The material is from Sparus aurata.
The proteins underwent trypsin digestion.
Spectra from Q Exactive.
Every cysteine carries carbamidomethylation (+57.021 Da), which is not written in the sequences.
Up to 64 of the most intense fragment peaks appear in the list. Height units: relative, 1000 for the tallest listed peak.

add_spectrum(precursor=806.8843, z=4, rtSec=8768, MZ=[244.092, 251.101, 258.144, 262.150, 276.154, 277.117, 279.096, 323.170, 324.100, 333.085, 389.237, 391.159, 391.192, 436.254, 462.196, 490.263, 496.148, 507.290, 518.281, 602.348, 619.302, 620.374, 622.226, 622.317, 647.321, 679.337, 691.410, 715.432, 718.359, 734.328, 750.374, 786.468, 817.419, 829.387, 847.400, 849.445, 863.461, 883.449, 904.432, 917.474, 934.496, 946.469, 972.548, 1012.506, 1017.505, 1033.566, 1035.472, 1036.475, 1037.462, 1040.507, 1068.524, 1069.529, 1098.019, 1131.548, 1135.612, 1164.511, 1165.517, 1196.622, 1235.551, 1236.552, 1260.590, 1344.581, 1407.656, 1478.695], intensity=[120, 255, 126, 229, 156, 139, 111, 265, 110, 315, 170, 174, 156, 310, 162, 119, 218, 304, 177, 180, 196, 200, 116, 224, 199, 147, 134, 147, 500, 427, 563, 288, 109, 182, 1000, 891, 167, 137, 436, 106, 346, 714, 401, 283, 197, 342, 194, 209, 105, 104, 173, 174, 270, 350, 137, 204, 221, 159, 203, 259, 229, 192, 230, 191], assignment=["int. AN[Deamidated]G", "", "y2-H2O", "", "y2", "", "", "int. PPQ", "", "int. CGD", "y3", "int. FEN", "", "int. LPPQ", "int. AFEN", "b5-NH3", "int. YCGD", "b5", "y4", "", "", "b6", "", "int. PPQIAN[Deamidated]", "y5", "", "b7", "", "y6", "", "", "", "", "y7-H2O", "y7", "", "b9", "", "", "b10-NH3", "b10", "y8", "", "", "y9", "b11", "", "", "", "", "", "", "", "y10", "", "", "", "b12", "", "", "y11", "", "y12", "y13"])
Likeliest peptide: ALPPQIAN[Deamidated]GAVYCGDFAAFENAVEAEELEK (high)
PTMs: deamidation on N8; Chemical formula: C143H214N34O49S; Calculated monoisotopic mass: 3223.5020 Da; Error: +1.9 ppm; Share of listed intensity explained: 51%; Backbone bonds with an ion: 19 of 29; Protein: SH3 domain-binding glutamic acid-rich-like protein 3 (zgc:153284, A0A671VR41); Protein positions: 58-87; Species: Sparus aurata; Precursor neutral mass: 3223.508 Da